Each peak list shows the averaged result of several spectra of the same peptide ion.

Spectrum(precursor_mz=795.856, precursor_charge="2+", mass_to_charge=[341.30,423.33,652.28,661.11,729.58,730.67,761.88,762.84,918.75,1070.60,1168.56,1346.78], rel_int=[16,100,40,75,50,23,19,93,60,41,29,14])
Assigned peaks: y3 (423.33) | b11 (1168.56) | y12-H3PO4++ (661.11) | b4-H2O (341.30) | b11-H3PO4 (1070.60) | b13-H3PO4 (1346.78)
Possible identities:
  TASVNGS[Phospho]EENVYLK | 25%
  TAS[Phospho]VNGSEENVYLK | 25%
  T[Phospho]ASVNGSEENVYLK | 5%
  something unlisted | 45%
These differ only in where the modification sits.

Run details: The origin of the sample is Plasmodium falciparum. Fragmentation was done with CID. Expect fragment mass errors of up to 0.5 m/z.